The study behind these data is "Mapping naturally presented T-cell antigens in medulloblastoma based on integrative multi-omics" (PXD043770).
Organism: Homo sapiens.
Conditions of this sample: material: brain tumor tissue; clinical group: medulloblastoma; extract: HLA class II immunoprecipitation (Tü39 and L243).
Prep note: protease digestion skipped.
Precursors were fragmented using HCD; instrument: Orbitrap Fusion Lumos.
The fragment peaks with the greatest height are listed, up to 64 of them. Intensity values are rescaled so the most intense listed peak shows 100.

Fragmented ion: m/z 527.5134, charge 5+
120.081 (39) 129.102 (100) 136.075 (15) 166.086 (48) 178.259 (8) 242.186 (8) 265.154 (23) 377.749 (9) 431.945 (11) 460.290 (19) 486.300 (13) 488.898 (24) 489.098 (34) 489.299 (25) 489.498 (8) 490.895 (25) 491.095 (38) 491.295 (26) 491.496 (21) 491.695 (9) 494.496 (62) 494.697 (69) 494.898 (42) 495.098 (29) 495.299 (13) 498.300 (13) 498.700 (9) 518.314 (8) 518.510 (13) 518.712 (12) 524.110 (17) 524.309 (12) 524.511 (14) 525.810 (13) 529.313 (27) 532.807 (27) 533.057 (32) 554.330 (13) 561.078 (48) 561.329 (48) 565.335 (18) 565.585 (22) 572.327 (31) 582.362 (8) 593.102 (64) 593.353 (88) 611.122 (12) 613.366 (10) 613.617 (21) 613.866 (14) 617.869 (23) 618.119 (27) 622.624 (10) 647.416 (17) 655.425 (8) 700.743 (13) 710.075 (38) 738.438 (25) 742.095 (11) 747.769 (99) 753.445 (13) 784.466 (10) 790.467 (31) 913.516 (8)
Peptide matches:
* RRGGVKRISGLIYEETRGVLKVF	0.90
Elemental formula: C118H201N37O31; Calculated monoisotopic mass: 2632.5289 Da; Mass error: +0.6 ppm; Explained intensity: 29%; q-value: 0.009
Peak identities:
120.081 → Imm-F
136.075 → Imm-Y
166.086 → y1+
265.154 → y2+
431.945 → b12+++
460.290 → y8++
486.300 → b13+++
524.110 → prec-NH3^5
524.309 → prec-NH3^5 iso1
524.511 → prec-NH3^5 iso2
529.313 → b14+++
572.327 → b15+++
582.362 → b11-NH3++
647.416 → b12++
710.075 → b19+++
747.769 → b20+++
784.466 → b14-H2O++
790.467 → b21+++